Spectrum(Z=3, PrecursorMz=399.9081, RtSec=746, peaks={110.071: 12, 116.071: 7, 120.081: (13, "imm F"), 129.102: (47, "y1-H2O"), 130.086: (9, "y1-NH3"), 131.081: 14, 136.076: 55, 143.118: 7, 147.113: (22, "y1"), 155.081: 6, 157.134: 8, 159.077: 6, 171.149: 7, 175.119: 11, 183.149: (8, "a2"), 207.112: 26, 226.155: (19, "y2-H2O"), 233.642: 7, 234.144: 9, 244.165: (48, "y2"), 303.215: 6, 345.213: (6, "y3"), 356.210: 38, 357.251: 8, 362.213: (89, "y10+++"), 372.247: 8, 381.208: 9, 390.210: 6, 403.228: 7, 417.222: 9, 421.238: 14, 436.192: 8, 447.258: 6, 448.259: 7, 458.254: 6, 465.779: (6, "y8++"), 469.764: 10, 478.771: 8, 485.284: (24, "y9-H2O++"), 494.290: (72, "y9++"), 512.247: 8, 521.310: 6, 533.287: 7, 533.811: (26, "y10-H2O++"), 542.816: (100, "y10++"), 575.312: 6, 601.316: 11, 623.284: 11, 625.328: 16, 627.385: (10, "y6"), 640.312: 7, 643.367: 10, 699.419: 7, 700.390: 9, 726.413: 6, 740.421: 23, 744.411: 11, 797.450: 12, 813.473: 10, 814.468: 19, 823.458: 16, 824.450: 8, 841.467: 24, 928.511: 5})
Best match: LPGFRPGKTPK
Probability: 0.99
Chemical formula: C56H92N16O13
Calculated monoisotopic mass: 1196.7030 Da
Error: -0.4 ppm
Matched intensity: 47%
Backbone bonds with an ion: 7 of 10
Observed mass: 1196.702 Da
Residues whose order the peaks leave open: F4-R5, P6-K8

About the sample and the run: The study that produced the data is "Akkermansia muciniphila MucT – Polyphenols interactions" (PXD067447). Species: Akkermansia muciniphila ATCC BAA-835. Conditions of this sample: strain: MucT (ATCC BAA-835); material: cells; medium: basal medium; treatment: vehicle control; time: 21 h. The sample was digested using trypsin. These are HCD spectra acquired on Orbitrap Exploris 480.